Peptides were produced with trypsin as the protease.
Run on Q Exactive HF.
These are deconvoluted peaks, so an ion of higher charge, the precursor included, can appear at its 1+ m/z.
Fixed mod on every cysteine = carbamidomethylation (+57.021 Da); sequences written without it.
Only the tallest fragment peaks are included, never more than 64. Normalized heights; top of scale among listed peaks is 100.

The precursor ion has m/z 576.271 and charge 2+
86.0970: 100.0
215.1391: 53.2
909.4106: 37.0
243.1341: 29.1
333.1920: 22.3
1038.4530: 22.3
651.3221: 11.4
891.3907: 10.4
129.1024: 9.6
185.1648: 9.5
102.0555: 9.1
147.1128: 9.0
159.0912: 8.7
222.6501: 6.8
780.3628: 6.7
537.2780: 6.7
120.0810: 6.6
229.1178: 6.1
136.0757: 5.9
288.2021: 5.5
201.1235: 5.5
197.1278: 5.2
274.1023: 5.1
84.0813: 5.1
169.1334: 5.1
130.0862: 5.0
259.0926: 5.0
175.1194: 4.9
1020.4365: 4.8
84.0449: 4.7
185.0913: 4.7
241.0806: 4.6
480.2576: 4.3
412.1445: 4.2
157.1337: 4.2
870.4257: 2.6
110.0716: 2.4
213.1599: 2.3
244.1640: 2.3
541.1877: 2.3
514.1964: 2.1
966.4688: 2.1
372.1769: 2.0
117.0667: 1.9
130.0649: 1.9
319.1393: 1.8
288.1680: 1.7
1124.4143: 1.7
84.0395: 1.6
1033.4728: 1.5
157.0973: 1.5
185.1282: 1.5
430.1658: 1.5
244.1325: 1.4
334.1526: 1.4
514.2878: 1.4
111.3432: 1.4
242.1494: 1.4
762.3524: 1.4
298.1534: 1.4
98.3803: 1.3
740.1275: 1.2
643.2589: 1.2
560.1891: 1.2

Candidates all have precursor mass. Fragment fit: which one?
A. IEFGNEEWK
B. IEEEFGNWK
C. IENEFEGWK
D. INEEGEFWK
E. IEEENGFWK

The answer is E.

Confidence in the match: 0.99
Peak annotations: 84.0449 immonium E-H2O, 84.0813 immonium K-NH3, 86.0970 immonium L/I, 102.0555 immonium E, 120.0810 immonium F, 129.1024 y1-H2O, 130.0862 y1-NH3, 147.1128 y1, 159.0912 immonium W, 215.1391 a2, 241.0806 internal EE-H2O, 243.1341 b2, 259.0926 internal EE, 319.1393 internal NGF, 333.1920 y2, 334.1526 internal FW, 372.1769 b3, 480.2576 y3, 537.2780 y4, 651.3221 y5, 762.3524 y6-H2O, 780.3628 y6, 909.4106 y7, 1020.4365 y8-H2O, 1038.4530 y8